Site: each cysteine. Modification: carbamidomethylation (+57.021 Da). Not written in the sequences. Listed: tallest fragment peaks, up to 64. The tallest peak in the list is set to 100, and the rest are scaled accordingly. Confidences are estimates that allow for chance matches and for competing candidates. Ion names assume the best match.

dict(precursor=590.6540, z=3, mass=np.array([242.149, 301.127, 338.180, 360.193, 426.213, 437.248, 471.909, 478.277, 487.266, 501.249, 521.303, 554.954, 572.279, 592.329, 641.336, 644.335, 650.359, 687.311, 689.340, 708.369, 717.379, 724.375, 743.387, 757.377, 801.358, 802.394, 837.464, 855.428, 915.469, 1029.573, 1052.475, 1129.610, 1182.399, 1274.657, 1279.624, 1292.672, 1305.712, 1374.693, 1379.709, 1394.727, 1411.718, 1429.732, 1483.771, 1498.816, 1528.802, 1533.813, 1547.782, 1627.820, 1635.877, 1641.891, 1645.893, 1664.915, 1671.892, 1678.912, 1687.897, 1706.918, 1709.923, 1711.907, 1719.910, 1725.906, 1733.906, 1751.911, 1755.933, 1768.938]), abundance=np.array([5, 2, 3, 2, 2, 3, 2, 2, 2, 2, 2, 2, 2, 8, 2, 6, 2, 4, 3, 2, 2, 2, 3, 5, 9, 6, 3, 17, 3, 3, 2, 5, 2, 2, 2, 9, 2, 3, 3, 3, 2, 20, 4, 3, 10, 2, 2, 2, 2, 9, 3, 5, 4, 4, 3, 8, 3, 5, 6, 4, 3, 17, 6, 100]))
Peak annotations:
y2 +YR 338.180
y3 +V 437.248
y6 +NNH 802.394
y7 +L 915.469
y9 +TI 1129.610
y10 +Y 1292.672
y11 +H 1429.732
y12 +V 1528.802
y13 +I 1641.891
b3 +GAI 242.149
b5 +VH 478.277
b6 +Y 641.336
y10-18 1274.657
y11-18 1411.718
b7-18 724.375
b8-18 837.464
b13-17^2 708.369
Interpretation: GAIVHYTILNNHVYR (0.99)
Chemical formula: C81H124N24O21
Error: +1.6 ppm
Cleavages seen: 9 of 14
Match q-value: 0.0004
Protein match: Protein O-glucosyltransferase 3 (POGLUT3, Q7Z4H8)
Protein positions: 191-205
Neutral mass: 1768.940 Da
Stretches of unproven order: G1-A2, T7-I8, N10-H12, Y14-R15

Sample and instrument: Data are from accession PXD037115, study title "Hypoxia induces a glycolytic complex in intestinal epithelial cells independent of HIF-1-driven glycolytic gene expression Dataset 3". This sample is of Homo sapiens origin. Sample conditions: strain: Caco-2; material: cells. Protease: trypsin. MS used: Q Exactive. Peaks come from MaxQuant's processed lists, in which most multiply charged fragments are given as 1+.